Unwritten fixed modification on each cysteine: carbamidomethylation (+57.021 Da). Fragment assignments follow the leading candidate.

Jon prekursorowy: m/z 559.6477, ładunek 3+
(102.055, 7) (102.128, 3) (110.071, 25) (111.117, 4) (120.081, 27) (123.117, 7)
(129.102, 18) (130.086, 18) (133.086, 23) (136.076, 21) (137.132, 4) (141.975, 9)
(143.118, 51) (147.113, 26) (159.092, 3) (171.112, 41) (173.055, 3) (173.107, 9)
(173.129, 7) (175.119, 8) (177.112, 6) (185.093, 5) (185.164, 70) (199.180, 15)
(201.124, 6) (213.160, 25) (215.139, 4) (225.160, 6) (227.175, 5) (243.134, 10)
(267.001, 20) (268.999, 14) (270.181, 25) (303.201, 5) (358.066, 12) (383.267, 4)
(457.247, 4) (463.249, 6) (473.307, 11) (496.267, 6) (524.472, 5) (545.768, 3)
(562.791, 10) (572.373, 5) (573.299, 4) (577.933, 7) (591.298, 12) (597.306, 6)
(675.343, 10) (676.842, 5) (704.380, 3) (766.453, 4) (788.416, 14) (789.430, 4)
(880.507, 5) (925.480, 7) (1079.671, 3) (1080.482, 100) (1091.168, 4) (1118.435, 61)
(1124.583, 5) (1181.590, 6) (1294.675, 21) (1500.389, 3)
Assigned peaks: 147.113 -> y1; 303.201 -> y3; 473.307 -> y5; 572.373 -> y6; 766.453 -> y8; 880.507 -> y9; 1124.583 -> y11; 562.791 -> y11++; 1181.590 -> y12; 591.298 -> y12++; 1294.675 -> y13; 704.380 -> y14++; 171.112 -> b2; 270.181 -> b3; 383.267 -> b4; 129.102 -> y1-H2O; 130.086 -> y1-NH3; 496.267 -> y10-H2O++; 143.118 -> a2; 102.055 -> immonium E; 110.071 -> immonium H
Proposed peptide: AVVIIGDENGHVGLGVK
P(correct): 99%
Close rivals: nothing close
Molecular formula: C74H125N21O23
Calculated monoisotopic mass: 1675.9257 Da
Mass error: -2.6 ppm
Cleavages seen: 11 of 16
Observed mass: 1675.921 Da

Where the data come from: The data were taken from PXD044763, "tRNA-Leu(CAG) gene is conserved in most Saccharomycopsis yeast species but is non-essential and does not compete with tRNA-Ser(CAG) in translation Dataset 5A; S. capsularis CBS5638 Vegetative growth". Biological source: Saccharomycopsis capsularis. Proteolytic enzyme: trypsin. The instrument used was Q Exactive. These are deconvoluted peaks, so an ion of higher charge, the precursor included, can appear at its 1+ m/z.